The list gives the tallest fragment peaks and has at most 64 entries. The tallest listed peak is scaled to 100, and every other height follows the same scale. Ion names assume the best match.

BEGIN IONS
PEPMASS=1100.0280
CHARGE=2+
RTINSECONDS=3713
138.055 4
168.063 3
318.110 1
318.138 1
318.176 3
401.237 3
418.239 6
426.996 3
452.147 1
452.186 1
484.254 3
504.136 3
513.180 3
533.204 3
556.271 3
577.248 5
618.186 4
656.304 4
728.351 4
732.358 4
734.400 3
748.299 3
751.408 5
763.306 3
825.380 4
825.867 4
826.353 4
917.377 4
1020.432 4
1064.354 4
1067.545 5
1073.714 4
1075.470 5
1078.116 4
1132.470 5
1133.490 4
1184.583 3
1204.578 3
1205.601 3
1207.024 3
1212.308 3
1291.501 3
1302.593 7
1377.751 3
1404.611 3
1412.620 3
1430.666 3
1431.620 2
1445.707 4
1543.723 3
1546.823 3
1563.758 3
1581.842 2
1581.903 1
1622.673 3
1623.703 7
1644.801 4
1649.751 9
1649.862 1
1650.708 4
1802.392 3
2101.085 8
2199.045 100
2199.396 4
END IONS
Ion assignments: {"618.186": "y4", "917.377": "y7 +SLV", "1075.470": "y9 +SA", "1132.470": "y10 +G", "1302.593": "y12 +GL", "1543.723": "y14 +LQ", "484.254": "b4", "1581.842": "b16", "732.358": "y6-H3PO4", "1204.578": "y12-H3PO4", "1412.620": "y13-H2O", "751.408": "b7-H2O", "2199.045": "precursor"}
Best candidate: LNQQATLQGLGSASLVS[Phospho]M[Oxidation]ER
Match probability: 80%
Other candidates: LNQQATLQGLGSAS[Phospho]LVSM[Oxidation]ER 10%
Positional isomers that this scan does not fully resolve.
Neutral mass: 2198.041 Da

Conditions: The sample: organism: Physcomitrella patens. Proteolysis: trypsin. These spectra were measured on TripleTOF 5600.